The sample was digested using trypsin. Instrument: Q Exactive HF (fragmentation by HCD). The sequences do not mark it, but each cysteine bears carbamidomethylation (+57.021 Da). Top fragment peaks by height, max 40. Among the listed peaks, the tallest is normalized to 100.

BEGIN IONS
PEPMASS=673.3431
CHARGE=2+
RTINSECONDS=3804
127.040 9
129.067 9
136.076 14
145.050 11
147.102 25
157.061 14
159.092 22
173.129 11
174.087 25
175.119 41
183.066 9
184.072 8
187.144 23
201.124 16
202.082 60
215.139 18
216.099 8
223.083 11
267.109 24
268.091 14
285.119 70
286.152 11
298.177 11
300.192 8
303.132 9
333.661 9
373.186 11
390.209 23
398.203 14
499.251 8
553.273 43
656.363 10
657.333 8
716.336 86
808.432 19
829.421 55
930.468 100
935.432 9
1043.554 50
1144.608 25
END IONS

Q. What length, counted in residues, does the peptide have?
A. 11 residues long.

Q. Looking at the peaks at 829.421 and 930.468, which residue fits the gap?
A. Peak-to-peak difference 101.047; matches threonine (T), residue mass 101.048.

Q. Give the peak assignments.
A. 175.119 = y1, 390.209 = y3, 553.273 = y4, 716.336 = y5, 829.421 = y6, 930.468 = y7, 1043.554 = y8, 1144.608 = y9, 202.082 = b2, 303.132 = b3, 286.152 = y2-NH3, 373.186 = y3-NH3, 184.072 = b2-H2O, 285.119 = b3-H2O, 398.203 = b4-H2O, 499.251 = b5-H2O, 174.087 = a2, 187.144 = int TL-CO, 215.139 = int TL, 216.099 = int SQ, 136.076 = immonium Y

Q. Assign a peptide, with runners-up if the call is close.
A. NSTLTLYYSQR
Reliability: confident, 99%

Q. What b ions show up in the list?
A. b2 and b3.